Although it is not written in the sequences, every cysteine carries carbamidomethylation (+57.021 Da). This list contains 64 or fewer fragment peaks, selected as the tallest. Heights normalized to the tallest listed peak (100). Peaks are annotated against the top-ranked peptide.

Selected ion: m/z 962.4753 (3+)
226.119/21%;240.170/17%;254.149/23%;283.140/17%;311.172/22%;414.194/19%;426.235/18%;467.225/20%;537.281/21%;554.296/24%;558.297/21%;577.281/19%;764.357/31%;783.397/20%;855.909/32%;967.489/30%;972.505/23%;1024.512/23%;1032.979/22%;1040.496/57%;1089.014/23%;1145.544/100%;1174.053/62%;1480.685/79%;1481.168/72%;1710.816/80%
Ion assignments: 558.30: y6; 783.40: y9 +GPA; 967.49: y11 +PS; 1024.51: y12 +G; 1710.82: y19; 855.91: y19++; 1089.01: y25++; 1145.54: y26++ +P(ox); 1174.05: y27++ +G; 426.24: b5; 254.15: b3-H2O; 311.17: b4-H2O; 226.12: int. GPA; 283.14: int. GPAG; 467.23: int. P(ox)GPAGA
Assignment: GLTGPIGP(ox)P(ox)GPAGAP(ox)GDKGESGPSGPAGPTGAR
Confidence: speculative
Other contenders: GLTGPIGPP(ox)GP(ox)AGAP(ox)GDKGESGPSGPAGPTGAR (speculative); GLTGPIGP(ox)PGP(ox)AGAP(ox)GDKGESGPSGPAGPTGAR (speculative)
Too few site-determining ions to place the modification firmly.
Observed mass: 2884.404 Da

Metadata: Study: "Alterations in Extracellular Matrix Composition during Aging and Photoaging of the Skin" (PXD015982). The origin of the sample is Homo sapiens. Sample conditions: material: skin, inner arm (sun-protected); extract: insoluble ECM fraction (CNBr digest). The protease here was trypsin. MS instrument: LTQ Orbitrap Velos.